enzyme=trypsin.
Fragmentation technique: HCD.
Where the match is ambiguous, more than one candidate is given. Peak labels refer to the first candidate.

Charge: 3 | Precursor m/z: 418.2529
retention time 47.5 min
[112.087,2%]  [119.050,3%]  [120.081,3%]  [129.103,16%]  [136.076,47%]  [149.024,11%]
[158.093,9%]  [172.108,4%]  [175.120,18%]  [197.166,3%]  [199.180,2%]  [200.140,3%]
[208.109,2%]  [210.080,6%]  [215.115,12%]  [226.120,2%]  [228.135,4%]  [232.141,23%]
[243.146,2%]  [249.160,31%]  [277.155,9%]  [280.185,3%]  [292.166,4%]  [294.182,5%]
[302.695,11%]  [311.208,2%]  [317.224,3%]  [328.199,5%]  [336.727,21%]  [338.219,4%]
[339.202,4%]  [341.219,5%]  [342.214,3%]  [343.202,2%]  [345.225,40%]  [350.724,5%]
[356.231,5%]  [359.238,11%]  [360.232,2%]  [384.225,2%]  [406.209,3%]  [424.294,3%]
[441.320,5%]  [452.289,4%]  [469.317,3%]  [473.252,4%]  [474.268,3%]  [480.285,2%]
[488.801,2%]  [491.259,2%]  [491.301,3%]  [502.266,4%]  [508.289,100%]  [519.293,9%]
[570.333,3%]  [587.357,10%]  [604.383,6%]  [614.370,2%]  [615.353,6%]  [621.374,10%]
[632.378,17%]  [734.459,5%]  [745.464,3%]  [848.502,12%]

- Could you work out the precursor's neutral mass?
  1251.737 Da, obtained as 3 × (m/z − 1.00728).

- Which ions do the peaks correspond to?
  y1 +R at 175.120; y2 +G at 232.141; y3 +L at 345.225; y4 +Y at 508.289; y5 +L at 621.374; y6 +L at 734.459; y7 +N at 848.502; y8^2 +K at 488.801; y9^2 +Y at 570.333; b2 +LY at 277.155; b4 +KN at 519.293; b5 +L at 632.378; b6 +L at 745.464; y1-NH3 at 158.093; y2-NH3 at 215.115; y3-NH3 at 328.199; y4-NH3 at 491.259; y8-NH3^2 at 480.285; b4-NH3 at 502.266; b5-H2O at 614.370; b5-NH3 at 615.353; a2 at 249.160; a4 at 491.301; a5 at 604.383; internal-NL-CO at 200.140; internal-NL at 228.135; internal-KN at 243.146; internal-YK at 292.166; internal-NLL at 341.219; internal-KNL at 356.231; internal-YKN at 406.209; internal-KNLL at 469.317; R-NH3 immonium at 112.087; Y immonium at 136.076

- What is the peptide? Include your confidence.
  LYKNLLYLGR (prob. 99%)

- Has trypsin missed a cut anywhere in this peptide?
  1 altogether: after K3.

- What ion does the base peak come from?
  The peak at m/z 508.289 is y4: the last 4 residues (YLGR), charge 1+.

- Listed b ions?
  b2, b4, b5 and b6.